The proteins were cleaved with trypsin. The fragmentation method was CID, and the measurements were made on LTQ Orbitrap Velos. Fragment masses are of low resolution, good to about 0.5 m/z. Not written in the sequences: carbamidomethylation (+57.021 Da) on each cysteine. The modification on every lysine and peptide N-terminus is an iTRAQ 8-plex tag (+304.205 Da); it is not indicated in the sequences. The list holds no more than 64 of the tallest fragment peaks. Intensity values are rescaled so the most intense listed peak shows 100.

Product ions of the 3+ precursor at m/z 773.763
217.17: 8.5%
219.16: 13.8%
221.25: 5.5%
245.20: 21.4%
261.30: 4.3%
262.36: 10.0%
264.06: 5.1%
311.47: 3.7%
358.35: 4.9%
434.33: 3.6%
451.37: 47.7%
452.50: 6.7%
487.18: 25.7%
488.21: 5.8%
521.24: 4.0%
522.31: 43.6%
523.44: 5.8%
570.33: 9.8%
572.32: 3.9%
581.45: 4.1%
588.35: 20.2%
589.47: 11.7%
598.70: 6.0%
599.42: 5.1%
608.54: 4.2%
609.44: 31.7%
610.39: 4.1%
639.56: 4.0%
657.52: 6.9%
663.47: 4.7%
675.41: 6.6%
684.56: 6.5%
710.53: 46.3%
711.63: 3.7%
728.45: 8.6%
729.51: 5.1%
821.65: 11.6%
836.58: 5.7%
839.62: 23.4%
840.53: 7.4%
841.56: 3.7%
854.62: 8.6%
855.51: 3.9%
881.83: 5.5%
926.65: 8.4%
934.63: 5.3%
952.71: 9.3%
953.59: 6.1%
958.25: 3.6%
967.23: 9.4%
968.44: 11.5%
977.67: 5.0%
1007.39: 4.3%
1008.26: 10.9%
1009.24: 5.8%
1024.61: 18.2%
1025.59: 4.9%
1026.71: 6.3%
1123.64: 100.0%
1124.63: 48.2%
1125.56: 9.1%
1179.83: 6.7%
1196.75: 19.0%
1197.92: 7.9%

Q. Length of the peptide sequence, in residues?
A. The peptide has 16 residues.

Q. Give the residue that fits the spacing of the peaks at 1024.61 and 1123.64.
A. The step is 99.03; valine (V) has residue mass 99.07 and matches it.

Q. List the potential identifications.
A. EFADSLGVPFLETSAK (0.99)

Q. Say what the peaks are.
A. {"y1": 451.37, "y2": 522.31, "y3": 609.44, "y4": 710.53, "y5": 839.62, "y6": 952.71, "y8": 1196.75, "b2": 581.45, "b5": 854.62, "b7": 1024.61, "b8": 1123.64, "b10^2": 684.56, "b10-H2O^2": 675.41, "y1 isotope": 452.50, "y2 isotope": 523.44, "y3 isotope": 610.39, "y4 isotope": 711.63, "y5 isotope": 840.53, "b5 isotope": 855.51, "y6 isotope": 953.59, "b7 isotope": 1025.59, "b8 isotope": 1124.63, "y8 isotope": 1197.92}

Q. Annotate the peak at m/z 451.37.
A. m/z 451.37 is identified as y1, representing the last residue (K), charge 1+.

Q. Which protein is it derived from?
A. Ras-related protein Rab-1B (Rab1b, P10536, Rattus norvegicus), residues 138 to 153 (shared; other genes: 1).